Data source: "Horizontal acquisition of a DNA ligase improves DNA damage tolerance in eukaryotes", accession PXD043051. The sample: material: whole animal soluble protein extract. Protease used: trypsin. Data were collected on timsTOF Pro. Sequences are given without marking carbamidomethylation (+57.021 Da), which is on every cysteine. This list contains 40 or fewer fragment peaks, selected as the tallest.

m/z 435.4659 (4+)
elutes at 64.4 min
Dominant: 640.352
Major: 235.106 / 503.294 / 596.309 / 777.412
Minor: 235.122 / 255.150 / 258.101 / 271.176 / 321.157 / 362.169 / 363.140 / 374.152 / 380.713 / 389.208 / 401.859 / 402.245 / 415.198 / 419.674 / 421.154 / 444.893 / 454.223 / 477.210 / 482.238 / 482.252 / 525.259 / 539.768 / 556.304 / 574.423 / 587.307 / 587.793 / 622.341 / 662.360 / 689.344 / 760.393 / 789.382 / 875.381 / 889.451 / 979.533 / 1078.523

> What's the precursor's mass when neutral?
1737.834 Da, found by subtracting 1.00728 from the m/z and multiplying the difference by 4.

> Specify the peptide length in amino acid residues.
Residue count: 13.

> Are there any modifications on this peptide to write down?
No modification to report.

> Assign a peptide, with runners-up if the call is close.
VDFWLDWHHTNLR (0.99)

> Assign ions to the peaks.
640.352 [y(5)+] | 503.294 [y(4)+] | 596.309 [y(9)++] | 777.412 [y(6)+] | 689.344 [y(10)++] | 539.768 [y(8)++] | 389.208 [y(6)++] | 622.341 [y(5)-H2O+] | 402.245 [y(3)+] | 587.307 [y(9)-H2O++] | 1078.523 [y(8)+] | 482.252 [y(7)++] | 587.793 [y(9)-NH3++] | 362.169 [b(3)+] | 760.393 [y(6)-NH3+] | 271.176 [y(2)-NH3+] | 415.198 [WLD internal]

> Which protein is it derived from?
Uncharacterized protein (EDS130_LOCUS35186, A0A814U9A0, Adineta ricciae), residues 96 to 108; it is shared, with other genes numbering 2.

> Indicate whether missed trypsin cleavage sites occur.
No missed cleavages.

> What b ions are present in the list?
b3.

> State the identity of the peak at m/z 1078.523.
The identity of the m/z 1078.523 peak is y(8)+: the last 8 residues (DWHHTNLR), charge 1+.